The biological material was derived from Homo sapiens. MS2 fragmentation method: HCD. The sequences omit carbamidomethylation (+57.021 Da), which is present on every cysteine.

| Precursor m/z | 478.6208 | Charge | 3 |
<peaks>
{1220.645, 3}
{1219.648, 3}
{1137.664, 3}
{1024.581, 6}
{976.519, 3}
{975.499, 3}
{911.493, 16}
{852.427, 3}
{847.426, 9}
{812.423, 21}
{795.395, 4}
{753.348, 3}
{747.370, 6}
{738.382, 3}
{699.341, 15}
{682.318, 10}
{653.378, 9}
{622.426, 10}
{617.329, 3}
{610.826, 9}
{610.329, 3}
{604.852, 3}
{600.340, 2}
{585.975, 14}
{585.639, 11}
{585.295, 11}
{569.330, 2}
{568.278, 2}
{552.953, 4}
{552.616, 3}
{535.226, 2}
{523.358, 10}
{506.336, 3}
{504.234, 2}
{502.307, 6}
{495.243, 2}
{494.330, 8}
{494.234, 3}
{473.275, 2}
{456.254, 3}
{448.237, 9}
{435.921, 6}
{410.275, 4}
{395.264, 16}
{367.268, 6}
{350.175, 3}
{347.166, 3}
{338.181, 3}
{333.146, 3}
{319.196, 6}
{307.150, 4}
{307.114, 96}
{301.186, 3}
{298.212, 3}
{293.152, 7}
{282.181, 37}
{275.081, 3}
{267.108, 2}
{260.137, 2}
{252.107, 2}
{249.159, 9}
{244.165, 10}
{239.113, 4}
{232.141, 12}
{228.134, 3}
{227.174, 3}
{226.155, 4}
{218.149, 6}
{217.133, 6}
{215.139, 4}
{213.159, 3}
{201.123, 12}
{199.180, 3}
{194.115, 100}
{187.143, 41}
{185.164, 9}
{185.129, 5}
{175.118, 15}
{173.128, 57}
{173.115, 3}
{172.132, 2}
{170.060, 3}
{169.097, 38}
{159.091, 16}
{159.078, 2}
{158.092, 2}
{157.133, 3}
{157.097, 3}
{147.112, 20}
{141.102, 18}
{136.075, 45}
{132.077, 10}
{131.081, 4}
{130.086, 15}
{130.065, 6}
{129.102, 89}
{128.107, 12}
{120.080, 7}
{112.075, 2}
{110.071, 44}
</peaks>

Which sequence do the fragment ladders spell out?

At charge 3+, a precursor m/z of 478.6208 gives a neutral mass of 1432.841 Da.

y series | from C-terminus | start H2O + H+ (19.018):
y1 147.112: +128.094 = K
y2 218.149: +71.037 = A
y3 319.196: +101.047 = T
y4 448.237: +129.041 = E
y5 585.295: +137.058 = H
y6 699.341: +114.046 = N
y7 812.423: +113.082 = L/I
y8 911.493: +99.070 = V
y9 1024.581: +113.088 = L/I
y10 1137.664: +113.083 = L/I
From the end of the y ladder to the whole peptide (MH+): 296.18 = a gap of unknown composition

The b series goes from the N-terminus, and its starting value is a proton (1.007):
b2 226.155: +225.148 = maybe K + P; order not shown
b4 410.275: +184.120 = maybe A + L/I; order not shown
b5 523.358: +113.083 = L/I
b6 622.426: +99.068 = V

Joining the ladders at b 226.155 and y 1137.664: 71.04 = A

Partial sequence: (225.148 Da)ALLVLNHETAK. Each L may be isoleucine.

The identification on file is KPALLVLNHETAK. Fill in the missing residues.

225.148 Da is KP, whose residues add up to 225.148.
Calculated mass 1432.840 Da; observed 1432.841 Da.

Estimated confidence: very high
Fragment annotation:
imm(H)	110.071
y1-H2O	129.102
y1-NH3	130.086
y1	147.112
y2-NH3	201.123
y2	218.149
b2	226.155
int PAL	282.181
y5++	293.152
int ALL	298.212
y3-H2O	301.186
y3	319.196
y6++	350.175
int PALL	395.264
b4	410.275
y12+++	435.921
y4	448.237
y8++	456.254
int LNHE	494.234
int PALLV	494.330
b5-NH3	506.336
b5	523.358
y5-NH3	568.278
y10++	569.330
y5	585.295
b11-NH3++	600.340
y11++	604.852
b6	622.426
y12++	653.378
y6-NH3	682.318
y6	699.341
y7-NH3	795.395
y7	812.423
y8	911.493
y9	1024.581
y10	1137.664